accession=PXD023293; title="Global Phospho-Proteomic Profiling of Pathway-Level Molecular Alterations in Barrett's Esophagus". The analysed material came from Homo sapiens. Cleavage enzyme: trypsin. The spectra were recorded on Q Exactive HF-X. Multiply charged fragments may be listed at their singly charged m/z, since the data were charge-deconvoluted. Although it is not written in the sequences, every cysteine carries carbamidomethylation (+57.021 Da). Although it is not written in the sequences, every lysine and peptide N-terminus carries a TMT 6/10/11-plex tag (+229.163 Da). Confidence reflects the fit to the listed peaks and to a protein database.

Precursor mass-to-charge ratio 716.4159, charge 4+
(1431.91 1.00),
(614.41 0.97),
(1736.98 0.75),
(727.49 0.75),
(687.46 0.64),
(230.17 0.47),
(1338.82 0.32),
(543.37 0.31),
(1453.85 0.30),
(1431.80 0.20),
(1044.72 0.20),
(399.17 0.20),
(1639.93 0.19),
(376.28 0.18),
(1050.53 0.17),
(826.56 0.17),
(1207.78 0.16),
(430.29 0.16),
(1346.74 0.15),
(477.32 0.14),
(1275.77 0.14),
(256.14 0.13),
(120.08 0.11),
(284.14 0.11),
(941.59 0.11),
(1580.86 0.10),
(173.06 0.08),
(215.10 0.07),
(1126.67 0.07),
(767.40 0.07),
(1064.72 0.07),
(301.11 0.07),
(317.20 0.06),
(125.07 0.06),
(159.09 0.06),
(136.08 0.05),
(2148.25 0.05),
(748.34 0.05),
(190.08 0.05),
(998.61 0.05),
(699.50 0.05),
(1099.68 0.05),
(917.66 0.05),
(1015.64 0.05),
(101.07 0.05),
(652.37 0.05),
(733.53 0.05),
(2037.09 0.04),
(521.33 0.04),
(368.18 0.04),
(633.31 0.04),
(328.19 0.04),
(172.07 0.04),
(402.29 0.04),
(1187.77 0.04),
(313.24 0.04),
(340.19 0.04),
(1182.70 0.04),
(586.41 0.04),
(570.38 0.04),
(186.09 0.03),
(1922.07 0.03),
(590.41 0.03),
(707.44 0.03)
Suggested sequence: SILALVDGQPWDMYKPLTK, probability 0.99
Calculated monoisotopic mass: 2861.6334 Da | Explained intensity: 75% | Bonds covered: 18 of 18 | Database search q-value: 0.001 | Protein match: Large ribosomal subunit protein mL39 (MRPL39, Q9NYK5) | Protein's organism: Homo sapiens | Order not fixed by the main ion series: none
Matched peaks: 101.07 Imm-Q, 136.08 Imm-Y, 159.09 Imm-W, 173.06 int. DG, 186.09 int. GQ, 215.10 int. VD, 230.17 tag ion, 256.14 int. PW-CO, 284.14 int. PW, 301.11 int. DGQ, 317.20 b1+, 328.19 int. LVD, 376.28 y1+, 399.17 int. PWD, 402.29 a2+, 430.29 b2+, 477.32 y2+, 521.33 int. YK, 543.37 b3+, 586.41 a4+, 590.41 y3+, 614.41 b4+, 652.37 int. MYK, 687.46 y4+, 699.50 a5+, 727.49 b5+, 767.40 int. DMYK, 826.56 b6+, 941.59 b7+, 998.61 b8+, 1044.72 y5+, 1050.53 int. PWDMYK, 1126.67 b9+, 1207.78 y6+, 1338.82 y7+, 1453.85 y8+, 1639.93 y9+, 1736.98 y10+, 1922.07 y12+, 2037.09 y13+